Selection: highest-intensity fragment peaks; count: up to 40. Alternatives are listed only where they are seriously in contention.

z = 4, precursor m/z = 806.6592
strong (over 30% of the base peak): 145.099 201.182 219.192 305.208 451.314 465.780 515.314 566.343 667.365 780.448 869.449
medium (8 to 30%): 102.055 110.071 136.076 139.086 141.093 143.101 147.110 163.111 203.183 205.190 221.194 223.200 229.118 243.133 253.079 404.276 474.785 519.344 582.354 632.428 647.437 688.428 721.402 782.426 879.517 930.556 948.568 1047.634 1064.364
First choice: (+304.21)-TILSQTVLEASADTTQDFESSEDK(+304.21) (fairly confident)
Modifications: an iTRAQ 8-plex tag on the N-terminus and an iTRAQ 8-plex tag on K24
Calculated monoisotopic mass: 3222.6241 Da
Precursor error: -5.1 ppm
Protein: VWFA domain-containing protein (C7M84_014810, A0A3R7LXG5)
Residues: 491-514
Observed mass: 3222.608 Da
Residues the ladder does not order: T1-I2, S4-T6, L8-E19, S21-E22
Peak identities: 451.314 (y1); 566.343 (y2); 869.449 (y5); 632.428 (b3); 930.556 (b6-H2O); 1047.634 (b7); 948.568 (b6); 519.344 (b2); 102.055 (immonium E); 782.426 (y4)

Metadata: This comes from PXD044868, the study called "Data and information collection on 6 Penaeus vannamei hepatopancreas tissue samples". Taxon: Penaeus vannamei. Conditions of this sample: material: hepatopancreas; treatment: white spot syndrome virus infection; time: 12 h post infection. Proteins were proteolysed with trypsin. Acquired on Q Exactive HF.